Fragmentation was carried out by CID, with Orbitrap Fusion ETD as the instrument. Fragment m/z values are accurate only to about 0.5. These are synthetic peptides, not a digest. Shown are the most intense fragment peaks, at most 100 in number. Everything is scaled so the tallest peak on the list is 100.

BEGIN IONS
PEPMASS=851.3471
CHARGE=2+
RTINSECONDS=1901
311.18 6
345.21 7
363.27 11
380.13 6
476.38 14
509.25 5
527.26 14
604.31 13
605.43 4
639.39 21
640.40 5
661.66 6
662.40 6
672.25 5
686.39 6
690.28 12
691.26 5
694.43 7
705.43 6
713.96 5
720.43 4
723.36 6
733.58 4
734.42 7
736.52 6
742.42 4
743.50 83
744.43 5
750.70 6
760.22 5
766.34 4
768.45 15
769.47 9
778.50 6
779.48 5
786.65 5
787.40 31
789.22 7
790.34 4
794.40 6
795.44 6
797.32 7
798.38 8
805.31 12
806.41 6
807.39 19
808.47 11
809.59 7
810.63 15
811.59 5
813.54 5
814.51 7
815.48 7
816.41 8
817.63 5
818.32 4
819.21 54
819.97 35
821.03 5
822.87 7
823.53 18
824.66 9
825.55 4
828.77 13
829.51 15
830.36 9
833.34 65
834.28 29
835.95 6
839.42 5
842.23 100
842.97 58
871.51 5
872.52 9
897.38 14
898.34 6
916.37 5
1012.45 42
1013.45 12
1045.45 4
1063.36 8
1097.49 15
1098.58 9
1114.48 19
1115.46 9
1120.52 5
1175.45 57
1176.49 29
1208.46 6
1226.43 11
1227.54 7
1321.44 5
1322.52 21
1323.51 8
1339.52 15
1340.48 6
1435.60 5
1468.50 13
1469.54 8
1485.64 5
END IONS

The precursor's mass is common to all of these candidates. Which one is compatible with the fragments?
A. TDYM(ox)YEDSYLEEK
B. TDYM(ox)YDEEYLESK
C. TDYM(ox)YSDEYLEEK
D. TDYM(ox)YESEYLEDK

Select B (TDYM(ox)YDEEYLESK). Per candidate, the matched b and y ions number 11 for A, 19 for B, 10 for C and 10 for D.

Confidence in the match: very strong
Assignments: p-18^2+ 842.23; y11^2+ 743.50; y9 1175.45; y8 1012.45; b6-18 787.40; y9 M+1 1176.49; y5 639.39; y10 1322.52; b10 1339.52; y6 768.45; b4 527.26; y4 476.38; y7 897.38; b11 1468.50; b5 690.28; y8 M+1 1013.45; b6 805.31; y3 363.27; b9 1226.43; y6 M+1 769.47; b8 1063.36; b11 M+1 1469.54; y10 M+1 1323.51; b9 M+1 1227.54; y3-18 345.21; b10 M+1 1340.48; y7 M+1 898.34; b6 M+1 806.41; b9-18 1208.46; b3 380.13; b7-18 916.37; y5 M+1 640.40; b5 M+1 691.26; y11 1485.64; b10-18 1321.44; b4-18 509.25; b5-18 672.25; b8-18 1045.45